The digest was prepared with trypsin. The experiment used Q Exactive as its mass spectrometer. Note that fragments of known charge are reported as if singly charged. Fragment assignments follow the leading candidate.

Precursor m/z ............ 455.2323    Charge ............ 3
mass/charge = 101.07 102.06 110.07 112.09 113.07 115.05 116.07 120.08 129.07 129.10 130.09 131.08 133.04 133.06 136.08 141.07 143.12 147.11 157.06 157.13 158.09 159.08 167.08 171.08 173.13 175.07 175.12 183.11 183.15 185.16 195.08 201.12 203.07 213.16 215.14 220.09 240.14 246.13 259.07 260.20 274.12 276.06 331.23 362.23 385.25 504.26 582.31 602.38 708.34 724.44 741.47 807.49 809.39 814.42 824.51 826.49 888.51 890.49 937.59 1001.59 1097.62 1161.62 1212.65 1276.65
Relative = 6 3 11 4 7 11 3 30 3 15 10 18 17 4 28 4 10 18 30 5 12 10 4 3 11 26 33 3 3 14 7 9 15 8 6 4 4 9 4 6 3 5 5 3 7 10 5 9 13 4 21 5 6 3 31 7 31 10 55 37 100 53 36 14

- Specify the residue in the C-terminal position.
  It is arginine (R).

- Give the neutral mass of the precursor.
  1362.675 Da, which is the difference m/z − 1.00728 multiplied by 3.

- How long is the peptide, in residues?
  11 residues.

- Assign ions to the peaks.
  m/z 112.09: imm(R-NH3)
m/z 133.04: imm(C(cam))
m/z 158.09: y1-NH3
m/z 175.07: a2
m/z 175.12: y1
m/z 203.07: b2
m/z 362.23: y6-H2O^2
m/z 385.25: y3
m/z 504.26: int(M(ox)SLR)
m/z 724.44: y6-NH3
m/z 741.47: y6
m/z 824.51: y7-CH4SO
m/z 888.51: y7
m/z 937.59: y8-CH4SO
m/z 1001.59: y8
m/z 1097.62: y9-CH4SO
m/z 1161.62: y9
m/z 1212.65: y10-CH4SO
m/z 1276.65: y10

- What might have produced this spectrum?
  SDC(cam)LM(ox)SLRPIR
Match probability: 99%